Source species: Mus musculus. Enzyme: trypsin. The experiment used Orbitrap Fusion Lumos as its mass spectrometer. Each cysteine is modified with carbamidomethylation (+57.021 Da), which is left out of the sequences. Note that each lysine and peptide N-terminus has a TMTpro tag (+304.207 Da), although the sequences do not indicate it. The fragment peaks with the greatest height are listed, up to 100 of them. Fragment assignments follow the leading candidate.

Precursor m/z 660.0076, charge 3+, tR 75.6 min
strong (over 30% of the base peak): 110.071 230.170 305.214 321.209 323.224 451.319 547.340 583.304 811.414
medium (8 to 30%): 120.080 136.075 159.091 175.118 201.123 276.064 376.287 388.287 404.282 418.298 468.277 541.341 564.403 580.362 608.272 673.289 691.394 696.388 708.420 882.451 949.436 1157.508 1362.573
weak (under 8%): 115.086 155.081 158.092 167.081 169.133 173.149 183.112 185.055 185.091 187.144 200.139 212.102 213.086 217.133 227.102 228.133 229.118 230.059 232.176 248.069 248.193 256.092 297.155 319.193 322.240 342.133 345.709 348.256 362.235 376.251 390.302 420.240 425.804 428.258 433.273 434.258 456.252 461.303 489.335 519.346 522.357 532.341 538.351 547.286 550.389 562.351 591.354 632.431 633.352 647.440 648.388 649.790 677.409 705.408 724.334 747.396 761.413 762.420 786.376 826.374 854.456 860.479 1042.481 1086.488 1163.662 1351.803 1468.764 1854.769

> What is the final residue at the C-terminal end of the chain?
The residue is lysine (K).

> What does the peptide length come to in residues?
11 residues long.

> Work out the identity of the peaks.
{"y1": 451.319, "y2": 580.362, "y3": 708.420, "b1": 468.277, "b2": 583.304, "b3": 696.388, "b4": 811.414, "b5": 882.451, "b6": 1042.481, "b7": 1157.508, "y2-H2O": 562.351, "y3-NH3": 691.394, "y3-H2O^2": 345.709, "a5": 854.456, "imm(Y)": 136.075, "intact tag": 305.214}

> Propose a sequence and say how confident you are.
- YDLDACDIQEK, 99%